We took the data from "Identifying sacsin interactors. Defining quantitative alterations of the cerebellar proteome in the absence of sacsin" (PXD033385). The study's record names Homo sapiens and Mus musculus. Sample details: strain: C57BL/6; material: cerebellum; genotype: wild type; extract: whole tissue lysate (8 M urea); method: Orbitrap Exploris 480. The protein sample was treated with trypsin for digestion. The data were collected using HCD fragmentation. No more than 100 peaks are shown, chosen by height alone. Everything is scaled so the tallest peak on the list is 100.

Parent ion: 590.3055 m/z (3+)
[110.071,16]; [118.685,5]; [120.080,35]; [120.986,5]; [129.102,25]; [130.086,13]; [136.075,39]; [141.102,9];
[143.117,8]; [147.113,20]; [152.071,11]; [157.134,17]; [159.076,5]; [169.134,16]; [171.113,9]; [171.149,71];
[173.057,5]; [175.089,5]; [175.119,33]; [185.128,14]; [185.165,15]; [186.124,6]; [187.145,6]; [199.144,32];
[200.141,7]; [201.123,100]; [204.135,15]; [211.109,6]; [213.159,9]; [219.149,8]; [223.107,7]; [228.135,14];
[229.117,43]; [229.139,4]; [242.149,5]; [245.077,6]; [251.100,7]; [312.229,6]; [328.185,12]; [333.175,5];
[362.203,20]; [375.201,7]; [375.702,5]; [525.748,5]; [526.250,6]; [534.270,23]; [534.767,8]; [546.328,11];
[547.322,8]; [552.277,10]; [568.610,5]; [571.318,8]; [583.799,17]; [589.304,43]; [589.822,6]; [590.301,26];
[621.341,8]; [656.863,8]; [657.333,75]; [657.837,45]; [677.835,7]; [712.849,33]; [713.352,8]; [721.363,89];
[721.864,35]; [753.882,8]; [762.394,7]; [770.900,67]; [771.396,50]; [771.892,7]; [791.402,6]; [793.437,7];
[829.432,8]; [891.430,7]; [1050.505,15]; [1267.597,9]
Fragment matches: 175.119 y1; 552.277 y4; 534.270 y8²⁺; 583.799 y9²⁺; 657.333 y10²⁺; 721.363 y11²⁺; 770.900 y12²⁺; 229.117 b2; 328.185 b3; 1050.505 y8-NH3; 525.748 y8-NH3²⁺; 712.849 y11-NH3²⁺; 211.109 b2-H2O; 201.123 a2; 590.301 p³⁺; 185.165 int IV-CO; 200.141 int VQ-CO; 213.159 int IV; 228.135 int VQ; 375.201 int VQF; 120.080 immonium F; 136.075 immonium Y; 229.139 int VQ 13C; 526.250 y8-NH3²⁺ 13C; 534.767 y8²⁺ 13C; 657.837 y10²⁺ 13C; 713.352 y11-NH3²⁺ 13C; 721.864 y11²⁺ 13C; 771.396 y12²⁺ 13C; 771.892 y12²⁺ 13C2
Best match: DIVQFVPFRDYVDR
Estimated confidence: 0.99
Other possibilities: none in contention
Mods: none; Error: +0.1 ppm; Intensity explained: 61%; Backbone bonds with an ion: 7 of 13; Order not fixed by the main ion series: D1-I2, P7-D10, Y11-D13